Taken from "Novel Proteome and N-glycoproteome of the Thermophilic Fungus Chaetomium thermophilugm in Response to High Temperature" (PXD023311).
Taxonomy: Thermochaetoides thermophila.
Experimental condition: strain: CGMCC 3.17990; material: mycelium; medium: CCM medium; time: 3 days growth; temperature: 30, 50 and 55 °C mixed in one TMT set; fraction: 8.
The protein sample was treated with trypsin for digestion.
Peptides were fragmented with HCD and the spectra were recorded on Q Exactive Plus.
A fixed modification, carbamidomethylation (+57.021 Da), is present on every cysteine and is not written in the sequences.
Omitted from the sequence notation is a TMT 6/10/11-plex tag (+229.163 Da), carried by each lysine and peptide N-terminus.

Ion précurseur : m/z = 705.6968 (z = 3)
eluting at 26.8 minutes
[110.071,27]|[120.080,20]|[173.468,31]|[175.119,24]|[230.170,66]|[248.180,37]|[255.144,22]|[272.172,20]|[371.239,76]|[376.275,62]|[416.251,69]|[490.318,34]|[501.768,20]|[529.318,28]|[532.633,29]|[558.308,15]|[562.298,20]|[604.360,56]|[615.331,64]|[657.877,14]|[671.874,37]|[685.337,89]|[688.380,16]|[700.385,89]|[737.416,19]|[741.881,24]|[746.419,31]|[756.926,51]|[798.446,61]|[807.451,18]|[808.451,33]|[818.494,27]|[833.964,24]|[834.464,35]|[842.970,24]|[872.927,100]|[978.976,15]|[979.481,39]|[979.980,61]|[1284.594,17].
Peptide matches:
#1 EKDYEMDLFDVPR, probability 99%
Chemical formula: C89[13C]8H149N19[15N]2O29S | Calculated monoisotopic mass: 2114.0760 Da | Error: -3.5 ppm | Intensity explained: 38% | Backbone bonds with an ion: 7 of 12 | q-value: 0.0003 | Species: Chaetomium thermophilum | Neutral mass: 2114.069 Da | Order not shown by the fragments: E1-D3, Y4-E5, M6-D7, F9-D10
Ions assigned:
175.119	y(1)
272.172	y(2)
371.239	y(3)
746.419	y(6)
1284.594	y(10)
416.251	b(3)(2+)
562.298	b(5)(2+)
685.337	b(7)(2+)
741.881	b(8)(2+)
872.927	b(10)(2+)
255.144	y(2)-NH3
120.080	immonium F
230.170	cleaved tag